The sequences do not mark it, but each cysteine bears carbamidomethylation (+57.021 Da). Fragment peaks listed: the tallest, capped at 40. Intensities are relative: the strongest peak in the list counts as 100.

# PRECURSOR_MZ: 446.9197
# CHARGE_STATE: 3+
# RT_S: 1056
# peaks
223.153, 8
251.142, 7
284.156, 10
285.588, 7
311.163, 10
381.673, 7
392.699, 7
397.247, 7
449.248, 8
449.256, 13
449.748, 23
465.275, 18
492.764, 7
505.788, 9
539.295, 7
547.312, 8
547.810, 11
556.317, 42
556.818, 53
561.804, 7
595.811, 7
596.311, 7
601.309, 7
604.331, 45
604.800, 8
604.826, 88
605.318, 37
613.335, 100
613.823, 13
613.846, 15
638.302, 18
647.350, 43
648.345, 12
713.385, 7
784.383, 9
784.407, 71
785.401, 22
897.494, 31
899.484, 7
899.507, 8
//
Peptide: INTLIHSNGNKK [confident]
Molecular formula: C57H99N19O18; Theoretical neutral mass: 1337.7415 Da; Intensity explained: 62%; From protein: Large ribosomal subunit protein uL23 (rpl23, A0ABY6HVP3); Position in protein: 56-67; Observed mass: 1337.737 Da; Order not shown by the fragments: S7-K12
Identified fragments: 647.350 (y6); 784.407 (y7); 897.494 (y8); 449.248 (y8^2+); 505.788 (y9^2+); 556.317 (y10^2+); 613.335 (y11^2+); 547.312 (y10-18^2+); 547.810 (y10-17^2+); 604.331 (y11-18^2+); 604.826 (y11-17^2+); 556.818 (y10^2+ 13C)

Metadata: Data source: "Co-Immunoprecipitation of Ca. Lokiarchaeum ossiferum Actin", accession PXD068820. Biological source: Candidatus Lokiarchaeum ossiferum. Sample conditions: material: formaldehyde-crosslinked cell lysate; treatment: anti-Lokiactin antibody pull-down; extract: immunoprecipitation, on-bead digest. The peptides result from digestion with trypsin. MS used: timsTOF HT.